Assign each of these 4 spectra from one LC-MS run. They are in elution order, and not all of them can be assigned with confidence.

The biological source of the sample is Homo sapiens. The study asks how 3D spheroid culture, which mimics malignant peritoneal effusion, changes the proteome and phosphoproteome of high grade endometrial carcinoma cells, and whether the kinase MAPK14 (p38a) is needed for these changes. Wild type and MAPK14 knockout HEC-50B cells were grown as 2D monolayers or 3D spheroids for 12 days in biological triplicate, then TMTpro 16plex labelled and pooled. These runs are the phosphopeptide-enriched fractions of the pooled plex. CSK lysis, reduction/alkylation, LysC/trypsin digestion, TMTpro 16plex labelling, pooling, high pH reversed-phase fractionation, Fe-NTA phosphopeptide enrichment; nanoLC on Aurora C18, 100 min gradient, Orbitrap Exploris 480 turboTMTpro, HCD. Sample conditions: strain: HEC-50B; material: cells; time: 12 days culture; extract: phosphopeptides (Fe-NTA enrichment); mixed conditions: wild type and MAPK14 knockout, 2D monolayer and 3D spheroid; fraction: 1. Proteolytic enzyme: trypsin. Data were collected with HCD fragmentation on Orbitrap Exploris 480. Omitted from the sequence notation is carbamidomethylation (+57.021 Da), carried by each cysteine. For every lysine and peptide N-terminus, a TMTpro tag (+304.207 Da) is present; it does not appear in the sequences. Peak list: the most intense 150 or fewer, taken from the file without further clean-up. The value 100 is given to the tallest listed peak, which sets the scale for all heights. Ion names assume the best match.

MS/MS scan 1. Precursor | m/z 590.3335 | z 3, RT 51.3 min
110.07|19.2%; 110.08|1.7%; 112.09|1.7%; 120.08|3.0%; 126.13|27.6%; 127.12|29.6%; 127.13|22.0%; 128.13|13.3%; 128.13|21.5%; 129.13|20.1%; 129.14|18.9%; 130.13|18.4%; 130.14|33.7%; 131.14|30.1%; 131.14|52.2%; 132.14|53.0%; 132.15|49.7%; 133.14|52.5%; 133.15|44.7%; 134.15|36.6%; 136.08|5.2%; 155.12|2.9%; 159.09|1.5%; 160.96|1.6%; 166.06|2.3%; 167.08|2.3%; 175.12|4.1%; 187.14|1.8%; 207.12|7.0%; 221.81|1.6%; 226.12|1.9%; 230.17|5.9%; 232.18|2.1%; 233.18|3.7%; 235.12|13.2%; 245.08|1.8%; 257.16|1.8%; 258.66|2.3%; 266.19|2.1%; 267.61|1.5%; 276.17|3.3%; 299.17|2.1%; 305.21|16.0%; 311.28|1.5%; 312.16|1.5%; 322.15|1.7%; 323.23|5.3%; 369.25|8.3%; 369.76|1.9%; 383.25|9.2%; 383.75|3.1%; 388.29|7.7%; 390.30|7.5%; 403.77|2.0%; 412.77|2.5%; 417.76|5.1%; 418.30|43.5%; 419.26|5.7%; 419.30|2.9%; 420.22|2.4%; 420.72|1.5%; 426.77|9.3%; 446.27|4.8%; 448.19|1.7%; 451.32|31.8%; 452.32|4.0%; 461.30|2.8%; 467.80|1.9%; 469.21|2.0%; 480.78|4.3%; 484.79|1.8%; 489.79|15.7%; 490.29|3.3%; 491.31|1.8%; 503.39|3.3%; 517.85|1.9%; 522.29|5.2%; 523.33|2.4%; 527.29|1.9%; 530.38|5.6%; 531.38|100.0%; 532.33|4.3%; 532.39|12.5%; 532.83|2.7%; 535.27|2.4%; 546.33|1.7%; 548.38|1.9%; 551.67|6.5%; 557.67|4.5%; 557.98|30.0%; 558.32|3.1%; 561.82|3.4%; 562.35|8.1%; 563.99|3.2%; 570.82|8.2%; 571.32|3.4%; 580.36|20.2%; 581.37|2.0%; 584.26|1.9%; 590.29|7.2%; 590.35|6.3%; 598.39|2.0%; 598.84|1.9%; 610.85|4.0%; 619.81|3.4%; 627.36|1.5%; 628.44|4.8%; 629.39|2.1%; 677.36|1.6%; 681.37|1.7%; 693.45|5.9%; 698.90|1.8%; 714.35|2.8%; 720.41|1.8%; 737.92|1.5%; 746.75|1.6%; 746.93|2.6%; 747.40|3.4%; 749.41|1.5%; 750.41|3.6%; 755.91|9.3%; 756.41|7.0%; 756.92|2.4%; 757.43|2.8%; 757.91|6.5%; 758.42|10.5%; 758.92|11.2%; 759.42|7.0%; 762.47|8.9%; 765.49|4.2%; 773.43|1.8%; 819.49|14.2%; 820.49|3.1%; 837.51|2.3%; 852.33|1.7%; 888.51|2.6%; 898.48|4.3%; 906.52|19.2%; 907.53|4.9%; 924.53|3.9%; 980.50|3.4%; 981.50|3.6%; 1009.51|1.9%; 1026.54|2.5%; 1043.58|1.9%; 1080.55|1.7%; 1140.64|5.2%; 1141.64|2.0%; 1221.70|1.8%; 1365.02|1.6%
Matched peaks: 451.32 = y1; 580.36 = y2; 693.45 = y3; 619.81 = y8++; 418.30 = b1; 531.38 = b2; 628.44 = b3; 765.49 = b4; 383.25 = b4++; 426.77 = b5++; 562.35 = y2-H2O; 762.47 = y4-H3PO4; 819.49 = y5-H3PO4; 906.52 = y6-H3PO4; 1043.58 = y7-H3PO4; 522.29 = y7-H3PO4++; 1140.64 = y8-H3PO4; 570.82 = y8-H3PO4++; 627.36 = y9-H3PO4++; 417.76 = b5-H2O++; 446.27 = b6-H2O++; 489.79 = b7-H3PO4++; 546.33 = b8-H3PO4++; 610.85 = b9-H3PO4++; 390.30 = a1; 503.39 = a2; 557.67 = parent-H3PO4+++; 207.12 = int(PH-CO); 235.12 = int(PH); 322.15 = int(PHS); 110.07 = imm(H); 305.21 = intact tag; 126.13 = reporter; 127.12 = reporter; 127.13 = reporter; 128.13 = reporter; 128.13 = reporter; 129.13 = reporter; 129.14 = reporter; 130.13 = reporter; 130.14 = reporter; 131.14 = reporter; 131.14 = reporter; 132.14 = reporter; 132.15 = reporter; 133.14 = reporter; 133.15 = reporter; 134.15 = reporter; 383.75 = b4++ iso1; 419.30 = b1 iso1; 452.32 = y1 iso1; 490.29 = b7-H3PO4++ iso1; 532.39 = b2 iso1; 571.32 = y8-H3PO4++ iso1; 581.37 = y2 iso1; 820.49 = y5-H3PO4 iso1; 907.53 = y6-H3PO4 iso1; 1141.64 = y8-H3PO4 iso1
Best hit: IIPHSGS(+79.97)IEK, 60% / IIPHS(+79.97)GSIEK, 40%
The doubt is over which residue is modified.

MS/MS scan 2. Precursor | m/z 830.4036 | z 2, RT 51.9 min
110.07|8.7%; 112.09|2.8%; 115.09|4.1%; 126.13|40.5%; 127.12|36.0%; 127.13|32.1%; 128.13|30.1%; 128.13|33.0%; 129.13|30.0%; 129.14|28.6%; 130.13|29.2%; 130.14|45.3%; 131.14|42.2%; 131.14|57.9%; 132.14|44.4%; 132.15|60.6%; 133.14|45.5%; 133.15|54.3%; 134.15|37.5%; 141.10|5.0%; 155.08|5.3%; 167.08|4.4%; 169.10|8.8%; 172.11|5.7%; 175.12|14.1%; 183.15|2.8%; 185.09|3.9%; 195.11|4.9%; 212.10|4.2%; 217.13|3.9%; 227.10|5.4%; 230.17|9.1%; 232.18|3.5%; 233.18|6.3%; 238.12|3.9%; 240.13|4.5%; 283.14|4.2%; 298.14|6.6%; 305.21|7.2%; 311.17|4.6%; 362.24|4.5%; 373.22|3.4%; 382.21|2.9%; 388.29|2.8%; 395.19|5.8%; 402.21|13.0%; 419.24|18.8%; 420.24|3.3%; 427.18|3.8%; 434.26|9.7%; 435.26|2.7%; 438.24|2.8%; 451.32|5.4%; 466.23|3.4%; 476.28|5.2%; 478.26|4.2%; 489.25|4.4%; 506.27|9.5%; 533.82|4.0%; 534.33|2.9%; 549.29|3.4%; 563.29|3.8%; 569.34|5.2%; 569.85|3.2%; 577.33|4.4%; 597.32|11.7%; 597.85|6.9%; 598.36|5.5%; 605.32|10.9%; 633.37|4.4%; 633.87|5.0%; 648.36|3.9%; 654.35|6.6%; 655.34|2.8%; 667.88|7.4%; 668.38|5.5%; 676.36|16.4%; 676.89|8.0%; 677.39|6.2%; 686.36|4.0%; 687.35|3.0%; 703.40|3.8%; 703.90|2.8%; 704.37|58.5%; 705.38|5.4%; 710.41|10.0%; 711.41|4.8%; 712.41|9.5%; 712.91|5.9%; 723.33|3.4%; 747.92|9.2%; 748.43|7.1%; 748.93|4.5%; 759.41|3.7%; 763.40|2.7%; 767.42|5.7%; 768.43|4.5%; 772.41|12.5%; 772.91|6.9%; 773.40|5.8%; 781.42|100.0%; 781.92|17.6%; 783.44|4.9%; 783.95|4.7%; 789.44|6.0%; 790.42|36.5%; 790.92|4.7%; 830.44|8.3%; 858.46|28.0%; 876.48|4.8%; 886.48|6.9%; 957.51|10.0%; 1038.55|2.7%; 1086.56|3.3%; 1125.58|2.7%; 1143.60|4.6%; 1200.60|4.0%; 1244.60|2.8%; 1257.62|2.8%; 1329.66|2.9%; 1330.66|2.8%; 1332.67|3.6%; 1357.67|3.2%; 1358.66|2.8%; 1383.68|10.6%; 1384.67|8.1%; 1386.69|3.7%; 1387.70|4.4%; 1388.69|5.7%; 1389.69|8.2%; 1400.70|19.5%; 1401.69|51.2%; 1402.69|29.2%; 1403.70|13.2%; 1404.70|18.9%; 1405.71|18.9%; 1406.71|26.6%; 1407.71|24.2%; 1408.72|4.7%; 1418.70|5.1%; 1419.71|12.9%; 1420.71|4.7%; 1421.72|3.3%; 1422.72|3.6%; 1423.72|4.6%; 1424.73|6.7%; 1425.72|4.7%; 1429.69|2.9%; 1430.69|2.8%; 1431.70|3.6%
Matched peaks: 175.12 = y1; 419.24 = y3; 506.27 = y4; 704.37 = y6; 362.24 = b1; 476.28 = b2; 605.32 = b3; 676.36 = b4; 789.44 = b5; 402.21 = y3-NH3; 489.25 = y4-NH3; 686.36 = y6-H2O; 687.35 = y6-NH3; 773.40 = y7-H3PO4; 427.18 = y7-H2O++; 886.48 = y8-H3PO4; 957.51 = y9-H3PO4; 1086.56 = y10-H3PO4; 1200.60 = y11-H3PO4; 772.41 = b5-NH3; 858.46 = b6-H3PO4; 1143.60 = b9-H3PO4; 577.33 = a3; 648.36 = a4; 781.42 = parent-H3PO4++; 112.09 = imm(R-NH3); 305.21 = intact tag; 126.13 = reporter; 127.12 = reporter; 127.13 = reporter; 128.13 = reporter; 128.13 = reporter; 129.13 = reporter; 129.14 = reporter; 130.13 = reporter; 130.14 = reporter; 131.14 = reporter; 131.14 = reporter; 132.14 = reporter; 132.15 = reporter; 133.14 = reporter; 133.15 = reporter; 134.15 = reporter; 420.24 = y3 iso1; 705.38 = y6 iso1; 781.92 = parent-H3PO4++ iso1
Best hit: GNEALS(+79.97)PTSPFR, 99%
Mods: phosphorylation on S6
Chemical formula: C63[13C]7H112N17[15N]2O25P
Calculated monoisotopic mass: 1658.7990 Da
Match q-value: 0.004
Residues the ladder does not order: P7-T8, P10-F11

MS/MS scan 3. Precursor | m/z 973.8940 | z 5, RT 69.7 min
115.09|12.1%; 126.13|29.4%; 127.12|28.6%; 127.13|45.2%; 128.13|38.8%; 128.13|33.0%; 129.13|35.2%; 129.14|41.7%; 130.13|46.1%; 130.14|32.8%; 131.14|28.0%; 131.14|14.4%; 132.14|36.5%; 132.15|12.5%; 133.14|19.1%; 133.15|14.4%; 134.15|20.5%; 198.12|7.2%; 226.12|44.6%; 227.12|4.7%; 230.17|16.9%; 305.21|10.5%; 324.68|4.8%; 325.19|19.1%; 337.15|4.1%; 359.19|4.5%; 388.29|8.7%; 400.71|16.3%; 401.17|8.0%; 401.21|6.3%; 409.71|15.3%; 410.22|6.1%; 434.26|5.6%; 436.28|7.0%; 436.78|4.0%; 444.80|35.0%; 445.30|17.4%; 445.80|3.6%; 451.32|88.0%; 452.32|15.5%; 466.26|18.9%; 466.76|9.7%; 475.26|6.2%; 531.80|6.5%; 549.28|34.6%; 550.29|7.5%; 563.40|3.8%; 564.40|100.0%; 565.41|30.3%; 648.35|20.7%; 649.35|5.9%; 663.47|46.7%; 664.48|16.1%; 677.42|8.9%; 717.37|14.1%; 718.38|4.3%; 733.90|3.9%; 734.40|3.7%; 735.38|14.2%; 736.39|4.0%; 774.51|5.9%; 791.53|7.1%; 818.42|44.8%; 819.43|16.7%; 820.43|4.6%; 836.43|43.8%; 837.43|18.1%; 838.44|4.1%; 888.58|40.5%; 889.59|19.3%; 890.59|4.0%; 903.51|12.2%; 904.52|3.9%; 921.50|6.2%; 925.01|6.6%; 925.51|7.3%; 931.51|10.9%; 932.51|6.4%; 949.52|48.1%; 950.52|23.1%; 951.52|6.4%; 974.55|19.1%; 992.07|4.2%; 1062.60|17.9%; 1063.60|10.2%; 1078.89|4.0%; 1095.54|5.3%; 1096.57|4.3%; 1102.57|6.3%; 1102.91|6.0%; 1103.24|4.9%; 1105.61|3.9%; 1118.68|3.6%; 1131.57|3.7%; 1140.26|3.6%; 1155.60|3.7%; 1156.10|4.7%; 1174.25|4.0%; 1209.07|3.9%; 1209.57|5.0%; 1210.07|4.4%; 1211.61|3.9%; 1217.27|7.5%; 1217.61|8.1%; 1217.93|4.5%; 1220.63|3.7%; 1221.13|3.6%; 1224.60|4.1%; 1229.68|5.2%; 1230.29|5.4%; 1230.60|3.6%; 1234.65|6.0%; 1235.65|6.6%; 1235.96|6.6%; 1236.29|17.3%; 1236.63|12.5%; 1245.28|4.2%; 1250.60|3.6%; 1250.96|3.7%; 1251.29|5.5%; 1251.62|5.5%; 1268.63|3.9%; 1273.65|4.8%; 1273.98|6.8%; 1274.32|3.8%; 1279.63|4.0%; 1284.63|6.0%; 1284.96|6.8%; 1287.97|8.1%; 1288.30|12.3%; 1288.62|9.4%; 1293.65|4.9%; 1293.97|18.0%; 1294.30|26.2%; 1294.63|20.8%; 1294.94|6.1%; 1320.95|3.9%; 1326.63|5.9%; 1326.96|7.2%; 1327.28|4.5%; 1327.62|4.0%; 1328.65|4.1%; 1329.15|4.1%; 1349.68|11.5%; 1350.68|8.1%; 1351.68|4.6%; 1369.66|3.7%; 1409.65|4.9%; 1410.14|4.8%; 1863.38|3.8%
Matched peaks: 451.32 = y1; 564.40 = y2; 663.47 = y3; 791.53 = y4; 888.58 = y5; 444.80 = y5++; 1118.68 = y7; 992.07 = y12++; 434.26 = b1; 549.28 = b2; 648.35 = b3; 735.38 = b4; 836.43 = b5; 949.52 = b6; 1062.60 = b7; 1234.65 = b9; 1349.68 = b10; 774.51 = y4-NH3; 436.28 = y5-NH3++; 1220.63 = y16-NH3++; 717.37 = b4-H2O; 818.42 = b5-H2O; 931.51 = b6-H2O; 1155.60 = b16-H3PO4++; 198.12 = int(PQ-CO); 226.12 = int(PQ); 325.19 = int(PQV); 401.17 = int(IGDD); 305.21 = intact tag; 126.13 = reporter; 127.12 = reporter; 127.13 = reporter; 128.13 = reporter; 128.13 = reporter; 129.13 = reporter; 129.14 = reporter; 130.13 = reporter; 130.14 = reporter; 131.14 = reporter; 131.14 = reporter; 132.14 = reporter; 132.15 = reporter; 133.14 = reporter; 133.15 = reporter; 134.15 = reporter; 227.12 = int(PQ) iso1; 436.78 = y5-NH3++ iso1; 445.30 = y5++ iso1; 445.80 = y5++ iso2; 452.32 = y1 iso1; 550.29 = b2 iso1; 565.41 = y2 iso1; 649.35 = b3 iso1; 664.48 = y3 iso1; 718.38 = b4-H2O iso1; 736.39 = b4 iso1; 819.43 = b5-H2O iso1; 820.43 = b5-H2O iso2; 837.43 = b5 iso1; 838.44 = b5 iso2; 889.59 = y5 iso1; 890.59 = y5 iso2; 932.51 = b6-H2O iso1; 950.52 = b6 iso1; 951.52 = b6 iso2; 1063.60 = b7 iso1; 1156.10 = b16-H3PO4++ iso1; 1221.13 = y16-NH3++ iso1; 1235.65 = b9 iso1; 1350.68 = b10 iso1; 1351.68 = b10 iso2
Best hit: EDVSTLIGDDLAS(+79.97)CKDETDESSKEETEPQVLK at M+1, 90% / EDVSTLIGDDLASCKDETDES(+79.97)SKEETEPQVLK at M+1, 5%
The doubt is over which residue is modified.
Mods: phosphorylation on S13
Chemical formula: C178[13C]28H340N41[15N]8O79PS
Calculated monoisotopic mass: 4863.4254 Da
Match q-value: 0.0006
Residues the ladder does not order: G8-D9, L11-E20, S21-E25, T26-E27

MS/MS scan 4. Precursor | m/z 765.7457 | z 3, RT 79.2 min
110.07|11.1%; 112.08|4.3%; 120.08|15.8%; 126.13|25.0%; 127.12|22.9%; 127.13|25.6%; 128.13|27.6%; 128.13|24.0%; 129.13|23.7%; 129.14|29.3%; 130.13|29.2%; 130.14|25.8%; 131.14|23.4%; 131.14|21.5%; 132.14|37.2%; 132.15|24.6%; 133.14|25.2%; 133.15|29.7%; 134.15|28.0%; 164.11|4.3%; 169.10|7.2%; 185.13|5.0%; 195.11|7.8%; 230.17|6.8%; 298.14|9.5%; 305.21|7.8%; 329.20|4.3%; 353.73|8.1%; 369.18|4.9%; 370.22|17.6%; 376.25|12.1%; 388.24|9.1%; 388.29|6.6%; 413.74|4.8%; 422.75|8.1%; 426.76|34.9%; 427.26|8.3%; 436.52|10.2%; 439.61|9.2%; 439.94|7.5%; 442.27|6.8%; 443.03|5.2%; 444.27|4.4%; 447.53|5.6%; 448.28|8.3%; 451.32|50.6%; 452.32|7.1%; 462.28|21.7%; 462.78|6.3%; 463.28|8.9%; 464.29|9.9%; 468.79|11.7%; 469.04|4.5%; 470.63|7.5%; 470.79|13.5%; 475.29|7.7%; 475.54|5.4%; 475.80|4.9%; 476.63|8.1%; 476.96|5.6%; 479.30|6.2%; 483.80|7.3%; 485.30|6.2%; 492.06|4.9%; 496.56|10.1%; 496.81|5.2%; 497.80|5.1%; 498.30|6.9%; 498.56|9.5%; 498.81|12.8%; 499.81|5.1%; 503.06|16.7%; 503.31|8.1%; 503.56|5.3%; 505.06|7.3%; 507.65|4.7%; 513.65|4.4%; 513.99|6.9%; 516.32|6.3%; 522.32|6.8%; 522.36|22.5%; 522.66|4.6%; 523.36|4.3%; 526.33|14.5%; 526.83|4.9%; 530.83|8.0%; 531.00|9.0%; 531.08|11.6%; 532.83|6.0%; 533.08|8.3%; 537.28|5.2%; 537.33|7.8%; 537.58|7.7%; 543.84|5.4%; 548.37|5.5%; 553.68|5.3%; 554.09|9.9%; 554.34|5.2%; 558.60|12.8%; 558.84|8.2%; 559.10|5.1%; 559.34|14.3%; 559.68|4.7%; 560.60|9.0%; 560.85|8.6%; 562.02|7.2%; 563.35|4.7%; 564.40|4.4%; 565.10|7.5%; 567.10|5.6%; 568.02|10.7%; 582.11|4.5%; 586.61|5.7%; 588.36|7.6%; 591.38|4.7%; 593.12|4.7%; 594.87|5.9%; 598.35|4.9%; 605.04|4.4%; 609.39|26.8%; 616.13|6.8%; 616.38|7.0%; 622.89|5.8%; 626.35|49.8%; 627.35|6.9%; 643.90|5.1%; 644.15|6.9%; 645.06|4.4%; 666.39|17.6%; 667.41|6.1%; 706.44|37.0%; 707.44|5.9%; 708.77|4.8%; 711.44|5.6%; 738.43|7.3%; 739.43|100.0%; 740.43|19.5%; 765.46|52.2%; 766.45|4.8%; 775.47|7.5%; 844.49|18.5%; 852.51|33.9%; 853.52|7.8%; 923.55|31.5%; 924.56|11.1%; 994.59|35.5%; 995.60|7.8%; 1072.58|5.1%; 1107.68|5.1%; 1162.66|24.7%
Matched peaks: 451.32 = y1; 522.36 = y2; 609.39 = y3; 706.44 = y4; 353.73 = y4++; 376.25 = b1; 626.35 = b3; 739.43 = b4; 852.51 = b5; 923.55 = b6; 994.59 = b7; 1107.68 = b8; 591.38 = y3-H2O; 775.47 = y5-H3PO4; 388.24 = y5-H3PO4++; 598.35 = a3; 711.44 = a4; 305.21 = intact tag; 126.13 = reporter; 127.12 = reporter; 127.13 = reporter; 128.13 = reporter; 128.13 = reporter; 129.13 = reporter; 129.14 = reporter; 130.13 = reporter; 130.14 = reporter; 131.14 = reporter; 131.14 = reporter; 132.14 = reporter; 132.15 = reporter; 133.14 = reporter; 133.15 = reporter; 134.15 = reporter; 452.32 = y1 iso1; 523.36 = y2 iso1; 627.35 = b3 iso1; 707.44 = y4 iso1; 740.43 = b4 iso1; 853.52 = b5 iso1; 924.56 = b6 iso1; 995.60 = b7 iso1
Best hit: ASYLLAALGGNSS(+79.97)PSAK, 95%
Mods: phosphorylation on S13
Chemical formula: C86[13C]14H166N21[15N]4O33P
Calculated monoisotopic mass: 2294.2169 Da
Residues the ladder does not order: S2-Y3, G9-S13